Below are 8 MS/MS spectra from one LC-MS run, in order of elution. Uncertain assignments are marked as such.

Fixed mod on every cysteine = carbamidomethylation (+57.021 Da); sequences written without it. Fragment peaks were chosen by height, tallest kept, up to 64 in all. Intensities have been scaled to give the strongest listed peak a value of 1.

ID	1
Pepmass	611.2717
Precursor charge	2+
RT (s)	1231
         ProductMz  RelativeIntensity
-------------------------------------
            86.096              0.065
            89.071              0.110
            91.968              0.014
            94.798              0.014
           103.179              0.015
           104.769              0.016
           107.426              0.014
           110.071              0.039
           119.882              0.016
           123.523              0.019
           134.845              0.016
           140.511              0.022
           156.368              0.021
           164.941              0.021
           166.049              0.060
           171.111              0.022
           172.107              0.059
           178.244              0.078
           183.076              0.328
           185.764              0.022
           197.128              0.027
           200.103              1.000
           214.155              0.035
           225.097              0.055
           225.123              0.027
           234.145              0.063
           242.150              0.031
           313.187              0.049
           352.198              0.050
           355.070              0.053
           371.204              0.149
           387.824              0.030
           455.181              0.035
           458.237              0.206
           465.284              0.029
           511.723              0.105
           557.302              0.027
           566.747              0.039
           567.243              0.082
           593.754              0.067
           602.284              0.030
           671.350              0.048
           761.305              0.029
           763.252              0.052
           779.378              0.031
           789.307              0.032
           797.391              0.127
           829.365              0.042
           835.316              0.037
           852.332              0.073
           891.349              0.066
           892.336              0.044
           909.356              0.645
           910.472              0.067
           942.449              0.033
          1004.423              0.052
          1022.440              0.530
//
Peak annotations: no assignments
Candidate sequences: no peptide assigned

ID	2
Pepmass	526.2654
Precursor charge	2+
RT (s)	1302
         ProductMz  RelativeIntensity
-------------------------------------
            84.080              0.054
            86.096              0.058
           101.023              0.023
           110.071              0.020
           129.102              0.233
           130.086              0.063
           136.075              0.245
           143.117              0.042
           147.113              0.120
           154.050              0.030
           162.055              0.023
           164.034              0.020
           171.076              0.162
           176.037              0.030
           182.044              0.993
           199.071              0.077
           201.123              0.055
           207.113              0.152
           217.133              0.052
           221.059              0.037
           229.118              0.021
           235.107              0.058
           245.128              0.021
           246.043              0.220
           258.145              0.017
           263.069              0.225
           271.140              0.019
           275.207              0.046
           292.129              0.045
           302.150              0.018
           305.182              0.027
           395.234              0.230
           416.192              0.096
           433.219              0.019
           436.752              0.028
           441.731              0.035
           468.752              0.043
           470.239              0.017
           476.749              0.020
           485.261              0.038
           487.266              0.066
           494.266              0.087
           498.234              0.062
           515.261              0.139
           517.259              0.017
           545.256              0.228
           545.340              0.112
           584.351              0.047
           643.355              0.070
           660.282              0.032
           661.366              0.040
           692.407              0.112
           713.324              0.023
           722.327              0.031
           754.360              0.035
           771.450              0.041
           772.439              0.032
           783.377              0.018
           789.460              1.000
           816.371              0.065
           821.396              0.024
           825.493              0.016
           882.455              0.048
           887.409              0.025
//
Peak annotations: no assignments
Candidate sequences: no peptide assigned

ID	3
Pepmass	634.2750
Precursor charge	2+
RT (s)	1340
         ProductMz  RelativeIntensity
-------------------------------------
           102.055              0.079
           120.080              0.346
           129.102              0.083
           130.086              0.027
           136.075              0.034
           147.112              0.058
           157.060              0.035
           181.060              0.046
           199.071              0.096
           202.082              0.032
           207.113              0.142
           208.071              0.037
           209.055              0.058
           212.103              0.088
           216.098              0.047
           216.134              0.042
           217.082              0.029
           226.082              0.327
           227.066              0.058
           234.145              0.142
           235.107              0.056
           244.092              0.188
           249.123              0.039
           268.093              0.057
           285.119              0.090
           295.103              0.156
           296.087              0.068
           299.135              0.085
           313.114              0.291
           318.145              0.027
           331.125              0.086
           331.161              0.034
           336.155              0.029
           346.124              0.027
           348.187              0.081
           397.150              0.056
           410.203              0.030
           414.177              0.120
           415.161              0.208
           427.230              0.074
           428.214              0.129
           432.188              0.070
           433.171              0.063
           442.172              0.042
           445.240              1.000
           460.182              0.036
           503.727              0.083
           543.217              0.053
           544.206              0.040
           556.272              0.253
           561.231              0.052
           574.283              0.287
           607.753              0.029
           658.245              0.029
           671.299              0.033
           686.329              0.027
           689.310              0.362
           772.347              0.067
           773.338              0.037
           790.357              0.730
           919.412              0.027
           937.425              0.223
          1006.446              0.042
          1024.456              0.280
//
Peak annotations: 102.055 a1 | 120.080 imm. F | 129.102 y1-H2O | 130.086 y1-NH3 | 147.112 y1 | 199.071 int(TD-H2O) | 202.082 int(NS) | 207.113 int(SF-CO) | 212.103 int(PN) | 216.098 a2 | 216.134 y2-H2O | 217.082 int(TD) | 226.082 b2-H2O | 227.066 b2-NH3 | 234.145 y2 | 235.107 int(SF) | 244.092 b2 | 249.123 int(FT) | 299.135 int(PNS) | 313.114 b3-H2O | 331.125 b3 | 331.161 y3-NH3 | 336.155 y6-H2O^2 | 346.124 int(TDE) | 348.187 y3 | 427.230 y4-H2O | 428.214 y4-NH3 | 445.240 y4 | 460.182 b4-H2O | 503.727 y9-H2O^2 | 556.272 y5-H2O | 561.231 b5-H2O | 574.283 y5 | 671.299 y6-H2O | 689.310 y6 | 772.347 y7-H2O | 773.338 y7-NH3 | 790.357 y7 | 919.412 y8-H2O | 937.425 y8 | 1006.446 y9-H2O | 1024.456 y9
Candidate sequences:
1) ENSFTDEPNSK	secure, 98%

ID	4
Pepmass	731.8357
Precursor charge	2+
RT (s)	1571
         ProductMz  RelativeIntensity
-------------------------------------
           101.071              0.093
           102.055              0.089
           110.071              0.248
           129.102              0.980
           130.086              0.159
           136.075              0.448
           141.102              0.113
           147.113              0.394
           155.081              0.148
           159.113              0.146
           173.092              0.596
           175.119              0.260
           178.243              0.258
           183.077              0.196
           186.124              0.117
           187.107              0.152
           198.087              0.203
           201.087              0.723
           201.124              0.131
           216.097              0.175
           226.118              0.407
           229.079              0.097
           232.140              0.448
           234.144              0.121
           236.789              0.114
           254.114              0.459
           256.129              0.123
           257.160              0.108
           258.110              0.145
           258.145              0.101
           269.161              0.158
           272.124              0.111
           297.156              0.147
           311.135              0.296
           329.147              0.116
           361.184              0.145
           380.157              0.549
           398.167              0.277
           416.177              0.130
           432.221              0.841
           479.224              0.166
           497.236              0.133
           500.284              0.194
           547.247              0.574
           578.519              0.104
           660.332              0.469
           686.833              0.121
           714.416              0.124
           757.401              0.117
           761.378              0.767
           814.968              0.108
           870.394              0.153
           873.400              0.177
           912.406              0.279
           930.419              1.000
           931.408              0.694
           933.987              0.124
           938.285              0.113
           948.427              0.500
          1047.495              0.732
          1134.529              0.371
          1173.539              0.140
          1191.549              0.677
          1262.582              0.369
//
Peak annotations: no assignments
Candidate sequences: no confident match

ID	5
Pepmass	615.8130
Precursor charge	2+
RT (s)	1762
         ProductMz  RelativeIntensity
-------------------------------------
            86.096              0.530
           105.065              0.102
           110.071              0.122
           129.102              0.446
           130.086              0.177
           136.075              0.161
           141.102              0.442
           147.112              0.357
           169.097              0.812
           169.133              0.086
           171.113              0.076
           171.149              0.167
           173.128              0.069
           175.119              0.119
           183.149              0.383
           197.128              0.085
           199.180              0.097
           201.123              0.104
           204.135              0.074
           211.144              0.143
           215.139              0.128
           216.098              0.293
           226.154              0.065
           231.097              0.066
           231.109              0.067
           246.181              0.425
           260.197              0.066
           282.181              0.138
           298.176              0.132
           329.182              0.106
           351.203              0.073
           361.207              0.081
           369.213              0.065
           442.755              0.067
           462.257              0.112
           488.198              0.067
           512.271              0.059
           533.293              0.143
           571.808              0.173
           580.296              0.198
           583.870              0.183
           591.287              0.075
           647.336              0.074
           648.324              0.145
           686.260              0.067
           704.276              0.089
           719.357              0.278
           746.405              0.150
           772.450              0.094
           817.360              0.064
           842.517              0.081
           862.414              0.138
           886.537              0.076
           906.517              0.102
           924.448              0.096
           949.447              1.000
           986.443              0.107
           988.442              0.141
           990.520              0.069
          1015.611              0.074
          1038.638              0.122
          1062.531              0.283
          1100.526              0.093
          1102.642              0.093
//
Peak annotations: no assignments
Candidate sequences: unidentified

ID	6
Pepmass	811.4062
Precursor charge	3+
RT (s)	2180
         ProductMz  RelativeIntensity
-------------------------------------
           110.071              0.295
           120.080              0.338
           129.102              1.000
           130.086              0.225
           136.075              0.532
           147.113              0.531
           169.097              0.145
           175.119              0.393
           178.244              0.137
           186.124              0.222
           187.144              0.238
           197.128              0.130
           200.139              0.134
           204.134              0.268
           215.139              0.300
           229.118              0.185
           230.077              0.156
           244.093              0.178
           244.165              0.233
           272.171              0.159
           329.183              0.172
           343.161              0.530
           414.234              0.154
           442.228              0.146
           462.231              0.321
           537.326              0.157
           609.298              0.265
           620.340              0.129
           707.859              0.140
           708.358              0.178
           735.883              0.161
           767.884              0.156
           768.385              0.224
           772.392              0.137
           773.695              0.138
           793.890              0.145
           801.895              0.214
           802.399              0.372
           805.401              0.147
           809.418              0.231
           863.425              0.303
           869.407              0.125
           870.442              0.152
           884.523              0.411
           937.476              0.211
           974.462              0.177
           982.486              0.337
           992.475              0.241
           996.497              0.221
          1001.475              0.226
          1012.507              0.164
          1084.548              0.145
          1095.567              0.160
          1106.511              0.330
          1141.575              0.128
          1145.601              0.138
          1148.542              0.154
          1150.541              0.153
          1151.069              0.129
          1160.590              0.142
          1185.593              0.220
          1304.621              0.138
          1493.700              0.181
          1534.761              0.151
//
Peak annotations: 129.102 y1-H2O | 130.086 y1-NH3 | 136.075 imm. Y | 147.113 y1 | 229.118 b2 | 343.161 b3 | 414.234 a4 | 442.228 b4 | 735.883 y14-CH4SO^2 | 767.884 y14^2 | 768.385 y14^2+i | 805.401 parent-H2O^3 | 884.523 y9 | 1145.601 y11 | 1151.069 y21-H2O^2 | 1534.761 y14
Candidate sequences:
1) LDNVVIDEPYENM[+15.9949]PAAEAGLKK	probable, 85%
Likely interfering peptide: KGSYTFQSLFGSNGK/2 at m/z 810.90, with 186.124 b2 | 204.134 y2 | 462.231 y5 | 609.298 y6 | 809.418 y8 | 937.476 y9 | 1012.507 b9 | 1084.548 y10 | 1185.593 y11

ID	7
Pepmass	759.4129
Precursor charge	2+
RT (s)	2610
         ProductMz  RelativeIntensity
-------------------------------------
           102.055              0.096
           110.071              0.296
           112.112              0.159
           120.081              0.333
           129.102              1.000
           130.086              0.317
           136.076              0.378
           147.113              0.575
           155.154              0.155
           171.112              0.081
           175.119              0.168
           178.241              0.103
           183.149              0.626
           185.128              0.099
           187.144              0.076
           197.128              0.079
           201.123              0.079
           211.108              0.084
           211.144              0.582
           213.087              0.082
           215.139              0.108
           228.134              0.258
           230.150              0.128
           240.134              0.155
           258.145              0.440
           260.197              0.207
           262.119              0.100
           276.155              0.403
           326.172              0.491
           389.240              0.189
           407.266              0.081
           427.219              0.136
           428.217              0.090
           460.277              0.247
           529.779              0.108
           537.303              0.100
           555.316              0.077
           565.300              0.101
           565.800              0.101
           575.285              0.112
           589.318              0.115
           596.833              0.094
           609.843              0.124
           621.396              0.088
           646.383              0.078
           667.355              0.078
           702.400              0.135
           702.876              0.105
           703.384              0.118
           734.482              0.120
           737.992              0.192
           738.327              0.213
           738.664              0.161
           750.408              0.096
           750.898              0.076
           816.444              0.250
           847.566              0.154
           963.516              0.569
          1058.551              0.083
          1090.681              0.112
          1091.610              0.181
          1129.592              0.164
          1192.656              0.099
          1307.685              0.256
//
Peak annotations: no assignments
Candidate sequences: unidentified
Seems to contain ions of: INNSDKIITLFIK/2 at m/z 759.95, with 147.113 y1 | 228.134 b2 | 260.197 y2 | 407.266 y3 | 621.396 y5 | 734.482 y6 | 847.566 y7 | 1090.681 y9

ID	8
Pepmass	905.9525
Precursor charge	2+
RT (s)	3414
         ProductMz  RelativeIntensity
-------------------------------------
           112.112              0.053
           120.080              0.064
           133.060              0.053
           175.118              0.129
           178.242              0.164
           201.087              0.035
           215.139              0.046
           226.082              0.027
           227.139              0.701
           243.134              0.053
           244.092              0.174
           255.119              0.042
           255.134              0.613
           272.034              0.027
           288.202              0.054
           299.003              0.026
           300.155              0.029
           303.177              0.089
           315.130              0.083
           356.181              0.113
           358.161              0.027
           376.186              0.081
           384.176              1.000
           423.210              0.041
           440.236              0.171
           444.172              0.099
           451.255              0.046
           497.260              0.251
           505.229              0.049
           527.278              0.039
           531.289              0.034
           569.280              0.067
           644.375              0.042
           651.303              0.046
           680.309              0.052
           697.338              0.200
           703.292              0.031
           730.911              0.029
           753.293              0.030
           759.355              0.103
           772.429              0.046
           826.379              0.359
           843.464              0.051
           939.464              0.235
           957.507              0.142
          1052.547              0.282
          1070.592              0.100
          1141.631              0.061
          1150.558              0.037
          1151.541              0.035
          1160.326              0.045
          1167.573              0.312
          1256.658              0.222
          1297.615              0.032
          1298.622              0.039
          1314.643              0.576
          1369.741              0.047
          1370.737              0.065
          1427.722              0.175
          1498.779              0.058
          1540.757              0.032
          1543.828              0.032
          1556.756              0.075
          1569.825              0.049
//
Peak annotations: no assignments
Candidate sequences: unknown

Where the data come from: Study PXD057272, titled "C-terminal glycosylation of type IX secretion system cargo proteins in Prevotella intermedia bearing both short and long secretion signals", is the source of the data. Taxonomy: Prevotella intermedia ATCC 25611 = DSM 20706. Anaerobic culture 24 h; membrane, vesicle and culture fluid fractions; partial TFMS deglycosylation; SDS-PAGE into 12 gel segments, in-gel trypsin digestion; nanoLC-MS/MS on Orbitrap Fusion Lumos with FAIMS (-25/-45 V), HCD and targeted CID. Sample details: strain: ATCC 25611; medium: brain-heart infusion and tryptic soy broth with hemin, vitamin K and cysteine; time: 24 h growth. The proteins underwent trypsin digestion. Instrument = Orbitrap Fusion Lumos.